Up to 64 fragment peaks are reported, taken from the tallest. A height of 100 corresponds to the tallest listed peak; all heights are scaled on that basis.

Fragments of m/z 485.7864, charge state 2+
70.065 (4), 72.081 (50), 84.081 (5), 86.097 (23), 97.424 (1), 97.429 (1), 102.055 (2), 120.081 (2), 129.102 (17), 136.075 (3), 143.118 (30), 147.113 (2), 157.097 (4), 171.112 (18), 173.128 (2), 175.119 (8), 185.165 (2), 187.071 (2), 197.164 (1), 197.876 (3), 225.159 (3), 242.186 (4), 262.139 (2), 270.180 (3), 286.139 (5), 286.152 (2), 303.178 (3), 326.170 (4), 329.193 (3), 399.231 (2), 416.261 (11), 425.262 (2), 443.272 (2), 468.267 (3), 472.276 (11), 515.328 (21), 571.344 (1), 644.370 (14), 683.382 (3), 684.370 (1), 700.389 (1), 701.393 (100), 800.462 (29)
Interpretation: GLVGEVIQR [99%]
Molecular formula: C42H75N13O13; Monoisotopic mass: 969.5607 Da; Error: -2.6 ppm; Explained intensity: 86%; Protein match: Nucleoside diphosphate kinase (Smp_092750, A0A3Q0KJ78); Organism: Schistosoma mansoni; Neutral mass: 969.558 Da; Residues the ladder does not order: G1-L2
Fragment matches:
72.081	Imm-V
86.097	Imm-L/I
102.055	Imm-E
129.102	VG-CO internal
143.118	a2
157.097	VG internal
171.112	b2
175.119	y1
187.071	GE internal
242.186	a3
270.180	b3
286.139	VGE internal
286.152	y2-NH3
303.178	y2
399.231	y3-NH3
416.261	y3
515.328	y4
644.370	y5
683.382	y6-H2O
684.370	y6-NH3
701.393	y6
800.462	y7

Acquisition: The origin of the sample is Schistosoma mansoni. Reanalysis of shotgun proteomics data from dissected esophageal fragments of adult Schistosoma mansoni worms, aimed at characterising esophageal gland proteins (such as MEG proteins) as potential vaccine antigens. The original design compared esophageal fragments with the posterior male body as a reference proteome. Conditions of this sample: material: esophageal fragment of adult worm; time: adult, 45 days after mouse infection. Digestion was done with trypsin. Acquisition was done on Q Exactive HF.